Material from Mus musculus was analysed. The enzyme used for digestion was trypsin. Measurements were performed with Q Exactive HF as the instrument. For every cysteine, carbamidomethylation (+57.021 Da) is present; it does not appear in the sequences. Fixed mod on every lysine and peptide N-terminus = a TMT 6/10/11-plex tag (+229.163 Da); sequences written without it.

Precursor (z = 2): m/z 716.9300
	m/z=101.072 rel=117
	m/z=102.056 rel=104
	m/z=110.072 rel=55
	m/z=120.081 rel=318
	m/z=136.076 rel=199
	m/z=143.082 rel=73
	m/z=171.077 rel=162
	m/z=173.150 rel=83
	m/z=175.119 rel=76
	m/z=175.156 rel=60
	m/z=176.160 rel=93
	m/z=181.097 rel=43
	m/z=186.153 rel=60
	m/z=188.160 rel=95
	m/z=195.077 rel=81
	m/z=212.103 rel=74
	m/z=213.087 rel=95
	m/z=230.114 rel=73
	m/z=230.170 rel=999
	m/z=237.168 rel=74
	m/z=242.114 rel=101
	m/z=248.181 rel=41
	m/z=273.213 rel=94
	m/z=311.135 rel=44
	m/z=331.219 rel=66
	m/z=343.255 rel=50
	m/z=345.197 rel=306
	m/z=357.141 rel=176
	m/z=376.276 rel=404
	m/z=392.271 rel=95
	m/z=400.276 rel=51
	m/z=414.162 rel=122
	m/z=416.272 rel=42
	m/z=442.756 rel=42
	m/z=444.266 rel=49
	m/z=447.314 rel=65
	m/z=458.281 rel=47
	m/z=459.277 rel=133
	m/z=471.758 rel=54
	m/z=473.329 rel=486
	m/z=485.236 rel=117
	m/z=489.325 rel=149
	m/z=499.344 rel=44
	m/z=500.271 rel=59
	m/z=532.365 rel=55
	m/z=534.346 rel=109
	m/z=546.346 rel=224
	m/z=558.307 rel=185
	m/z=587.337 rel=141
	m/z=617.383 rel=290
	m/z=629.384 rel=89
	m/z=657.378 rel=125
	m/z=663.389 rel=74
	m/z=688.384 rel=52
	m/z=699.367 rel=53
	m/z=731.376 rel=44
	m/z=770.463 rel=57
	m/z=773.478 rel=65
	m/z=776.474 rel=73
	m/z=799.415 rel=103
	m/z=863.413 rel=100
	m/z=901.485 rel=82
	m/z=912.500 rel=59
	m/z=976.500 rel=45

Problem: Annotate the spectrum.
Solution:
| m/z | ion |
|---|---|
| 376.276 | y1 |
| 534.346 | y3 |
| 663.389 | y4 |
| 776.474 | y5 |
| 345.197 | b1 |
| 444.266 | b2 |
| 558.307 | b3 |
| 657.378 | b4 |
| 770.463 | b5 |
| 416.272 | a2 |
| 629.384 | a4 |
| 102.056 | imm. E |
| 230.170 | cleaved tag |

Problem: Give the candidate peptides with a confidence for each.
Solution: DVNVIEGTK - 99%

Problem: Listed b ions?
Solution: b1, b2, b3, b4 and b5.

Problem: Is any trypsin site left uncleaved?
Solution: None.